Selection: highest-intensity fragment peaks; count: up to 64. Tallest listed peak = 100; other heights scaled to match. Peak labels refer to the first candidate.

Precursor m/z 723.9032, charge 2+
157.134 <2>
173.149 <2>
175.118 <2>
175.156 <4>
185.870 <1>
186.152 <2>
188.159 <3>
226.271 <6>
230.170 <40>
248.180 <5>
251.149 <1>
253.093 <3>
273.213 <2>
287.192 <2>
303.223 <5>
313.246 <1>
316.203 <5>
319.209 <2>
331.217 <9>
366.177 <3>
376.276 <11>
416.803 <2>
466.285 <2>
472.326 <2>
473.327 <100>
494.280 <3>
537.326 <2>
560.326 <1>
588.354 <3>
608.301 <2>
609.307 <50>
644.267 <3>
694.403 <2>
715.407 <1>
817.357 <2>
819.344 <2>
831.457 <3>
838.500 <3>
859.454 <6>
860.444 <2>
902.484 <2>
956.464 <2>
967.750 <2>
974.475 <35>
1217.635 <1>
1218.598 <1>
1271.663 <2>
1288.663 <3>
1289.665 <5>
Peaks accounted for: [(473.327, "y2"), (609.307, "b3"), (230.170, "intact tag"), (974.475, "b6"), (376.276, "y1"), (331.217, "b1"), (859.454, "b5"), (303.223, "a1"), (588.354, "y3"), (253.093, "HD internal"), (838.500, "y5"), (831.457, "a5"), (366.177, "DIH internal"), (494.280, "b2"), (466.285, "a2"), (956.464, "b6-H2O"), (251.149, "IH internal")]
Candidates:
- [TMT6plex]-TYDIHDPK[TMT6plex], 0.99
Formula: C60[13C]8H105N13[15N]2O19; Theoretical neutral mass: 1445.7920 Da; Matched intensity: 79%; Backbone bonds with an ion: 6 of 7; Source protein: Protein odr-4 homolog (ODR4, Q5SWX8); Protein positions: 151-158; Species: Homo sapiens; Order taken from the database: I4-H5

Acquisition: The biological source of the sample is Homo sapiens. Recorded for this sample: strain: SaOS-2; material: osteosarcoma cells; tmt mix: MST4 overexpression and empty vector control, three replicates each. Protein cleavage by trypsin. Data were collected with HCD fragmentation on Orbitrap Fusion.